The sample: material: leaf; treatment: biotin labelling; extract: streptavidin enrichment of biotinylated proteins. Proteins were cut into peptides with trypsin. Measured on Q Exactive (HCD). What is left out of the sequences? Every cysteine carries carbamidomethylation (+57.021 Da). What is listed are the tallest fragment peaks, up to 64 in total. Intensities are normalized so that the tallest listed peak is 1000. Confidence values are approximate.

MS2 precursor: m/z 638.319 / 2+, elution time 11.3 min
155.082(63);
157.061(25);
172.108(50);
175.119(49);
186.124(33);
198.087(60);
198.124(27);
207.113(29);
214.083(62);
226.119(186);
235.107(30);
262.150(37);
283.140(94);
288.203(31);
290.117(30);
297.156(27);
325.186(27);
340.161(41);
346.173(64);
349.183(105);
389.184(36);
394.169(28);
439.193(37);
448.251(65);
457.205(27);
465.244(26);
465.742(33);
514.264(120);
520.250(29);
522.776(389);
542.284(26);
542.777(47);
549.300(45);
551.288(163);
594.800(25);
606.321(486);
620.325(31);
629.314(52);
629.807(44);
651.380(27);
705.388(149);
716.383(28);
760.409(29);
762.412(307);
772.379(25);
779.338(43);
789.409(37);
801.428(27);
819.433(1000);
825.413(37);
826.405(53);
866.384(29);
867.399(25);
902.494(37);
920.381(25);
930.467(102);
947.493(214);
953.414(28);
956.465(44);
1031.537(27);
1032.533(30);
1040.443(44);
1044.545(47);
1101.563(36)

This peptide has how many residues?
14 amino acid residues.

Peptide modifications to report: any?
No, there is none to report.

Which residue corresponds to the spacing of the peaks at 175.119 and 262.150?
A difference of 87.031 is observed; it matches serine (S), residue mass 87.032.

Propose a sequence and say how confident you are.
SSGPQGGVGTVSSR [high]

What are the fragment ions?
819.43 y9
606.32 y6
522.78 y11++
762.41 y8
947.49 y10
226.12 int PQ
551.29 y12++
705.39 y7
514.26 y11-NH3++
349.18 y3
930.47 y10-NH3
283.14 int GPQ
448.25 y4
155.08 int GP
214.08 b3-H2O
629.31 p-H2O++
175.12 y1
1044.55 y11
542.78 y12-NH3++
549.30 y5
629.81 p-NH3++
340.16 int GPQG
262.15 y2
439.19 b5-H2O
1101.56 y12
801.43 y9-H2O
198.12 int PQ-CO
457.21 b5
465.24 y10-H2O++
542.28 y12-H2O++
594.80 y13++
157.06 b2-H2O